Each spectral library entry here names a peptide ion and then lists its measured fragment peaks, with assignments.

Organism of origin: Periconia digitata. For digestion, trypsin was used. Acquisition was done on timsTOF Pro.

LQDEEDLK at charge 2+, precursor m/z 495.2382
242.153 <2>
260.194 <4> <y2>
317.142 <1>
356.109 <2>
357.171 <3> <b3>
375.225 <2> <y3>
429.689 <2> <y7-H2O²⁺>
477.711 <2>
486.255 <4> <y4-H2O>
487.221 <2>
489.141 <10> <int. DEED>
502.204 <2>
504.261 <4> <y4>
584.210 <1>
596.291 <2>
599.207 <2>
600.174 <6>
604.273 <2>
615.281 <5>
617.214 <5>
618.198 <1>
633.301 <19> <y5>
678.321 <2>
702.259 <2>
713.292 <2>
730.308 <6> <y6-H2O>
730.424 <2>
748.329 <100> <y6>
841.358 <3>
843.410 <2>
858.385 <5> <y7-H2O>
859.362 <42> <y7-NH3>
862.390 <2>
875.414 <2>
876.383 <31> <y7>
891.378 <2>
917.382 <1>
933.254 <2>
972.431 <6>
988.516 <10>
P(correct): 99%

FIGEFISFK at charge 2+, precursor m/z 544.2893
233.160 <4> <a2>
334.135 <1> <int. GEF>
381.212 <2> <y3>
422.185 <1>
447.216 <2> <b4>
475.763 <1>
479.700 <1>
488.710 <1>
494.292 <5> <y4>
527.257 <1>
535.740 <1>
614.250 <2>
641.358 <5> <y5>
653.320 <1>
681.322 <1>
770.396 <4> <y6>
809.411 <2> <y7-H2O>
825.527 <1>
827.422 <100> <y7>
841.326 <1>
940.514 <11> <y8>
1087.558 <4>
P(correct): 99%